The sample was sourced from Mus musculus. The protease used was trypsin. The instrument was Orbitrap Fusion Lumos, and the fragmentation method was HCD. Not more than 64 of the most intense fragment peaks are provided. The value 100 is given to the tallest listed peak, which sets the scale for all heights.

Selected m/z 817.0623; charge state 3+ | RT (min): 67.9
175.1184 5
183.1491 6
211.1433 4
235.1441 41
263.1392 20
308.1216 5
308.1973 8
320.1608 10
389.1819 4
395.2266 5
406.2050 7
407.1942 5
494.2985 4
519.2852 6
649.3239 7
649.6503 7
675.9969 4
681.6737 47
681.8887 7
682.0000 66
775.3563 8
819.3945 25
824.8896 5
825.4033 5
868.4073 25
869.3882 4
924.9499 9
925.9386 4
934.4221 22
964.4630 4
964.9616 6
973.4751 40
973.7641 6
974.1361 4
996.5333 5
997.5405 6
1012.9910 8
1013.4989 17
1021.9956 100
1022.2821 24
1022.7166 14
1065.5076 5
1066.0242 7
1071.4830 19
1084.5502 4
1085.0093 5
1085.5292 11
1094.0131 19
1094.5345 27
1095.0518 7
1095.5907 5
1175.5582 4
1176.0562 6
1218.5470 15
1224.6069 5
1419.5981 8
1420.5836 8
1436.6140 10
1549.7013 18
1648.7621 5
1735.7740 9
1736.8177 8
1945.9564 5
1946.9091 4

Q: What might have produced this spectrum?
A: VYGSPPISVLW[Dioxidation]FHDGNEISSGR
Reliability: fairly confident, 90%

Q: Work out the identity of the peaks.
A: y1 +R (175.1184) | y4 +SSG (406.2050) | y5 +I (519.2852) | y8 +GNE (819.3945) | y9 +D (934.4221) | y10 +H (1071.4830) | y11 +F (1218.5470) | y12 +W[Dioxidation] (1436.6140) | y13 +L (1549.7013) | y13(2+) (775.3563) | y14 +V (1648.7621) | y14(2+) (824.8896) | y15(2+) +S (868.4073) | y16(2+) +I (924.9499) | y17 +P (1945.9564) | y17(2+) (973.4751) | y18(2+) +P (1021.9956) | y19(2+) +S (1065.5076) | y20(2+) +G (1094.0131) | y21(2+) +Y (1175.5582) | b2 +VY (263.1392) | b3 +G (320.1608) | b4 +S (407.1942) | b19(2+) (1066.0242) | y12-NH3 (1419.5981) | y17-H2O(2+) (964.4630) | y17-NH3(2+) (964.9616) | y18-H2O(2+) (1012.9910) | y20-H2O(2+) (1085.0093) | y20-NH3(2+) (1085.5292) | b4-H2O (389.1819) | b18-H2O(2+) (1013.4989) | a2 (235.1441) | internal PI-CO (183.1491) | internal PI (211.1433) | internal YGS (308.1216) | internal PPI (308.1973) | internal SPPI (395.2266) | internal PPISV (494.2985) | y21(2+) isotope (1176.0562)

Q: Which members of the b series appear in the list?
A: b2, b3, b4 and b19.